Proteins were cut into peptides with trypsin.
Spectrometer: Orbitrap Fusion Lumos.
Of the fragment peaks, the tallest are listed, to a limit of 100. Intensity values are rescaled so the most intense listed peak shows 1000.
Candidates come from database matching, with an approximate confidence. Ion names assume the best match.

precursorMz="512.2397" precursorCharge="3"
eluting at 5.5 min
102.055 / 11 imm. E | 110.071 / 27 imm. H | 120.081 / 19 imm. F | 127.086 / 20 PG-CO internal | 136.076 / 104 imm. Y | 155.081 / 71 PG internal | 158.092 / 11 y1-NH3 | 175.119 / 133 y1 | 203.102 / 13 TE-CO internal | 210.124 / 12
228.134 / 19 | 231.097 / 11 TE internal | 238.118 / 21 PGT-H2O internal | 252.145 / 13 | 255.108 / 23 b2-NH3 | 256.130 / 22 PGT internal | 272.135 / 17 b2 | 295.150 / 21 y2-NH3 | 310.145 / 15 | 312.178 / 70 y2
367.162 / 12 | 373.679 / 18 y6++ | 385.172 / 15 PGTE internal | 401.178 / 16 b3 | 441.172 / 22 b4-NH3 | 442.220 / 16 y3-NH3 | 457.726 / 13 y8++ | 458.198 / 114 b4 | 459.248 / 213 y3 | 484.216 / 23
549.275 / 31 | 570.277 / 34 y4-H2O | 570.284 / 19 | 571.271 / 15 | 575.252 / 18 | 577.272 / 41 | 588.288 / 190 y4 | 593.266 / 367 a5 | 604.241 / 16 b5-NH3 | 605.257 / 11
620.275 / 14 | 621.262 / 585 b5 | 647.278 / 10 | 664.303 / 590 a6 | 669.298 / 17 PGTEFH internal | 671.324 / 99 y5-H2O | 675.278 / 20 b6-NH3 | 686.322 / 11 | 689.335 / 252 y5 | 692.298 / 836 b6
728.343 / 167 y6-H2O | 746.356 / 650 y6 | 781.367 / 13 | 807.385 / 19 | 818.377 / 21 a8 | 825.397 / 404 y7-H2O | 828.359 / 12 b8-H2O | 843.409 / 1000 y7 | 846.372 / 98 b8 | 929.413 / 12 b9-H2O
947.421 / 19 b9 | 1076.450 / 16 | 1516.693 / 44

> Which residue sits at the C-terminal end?
Arginine (R)

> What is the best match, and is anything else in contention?
DREGYAPGTEFHR - almost certain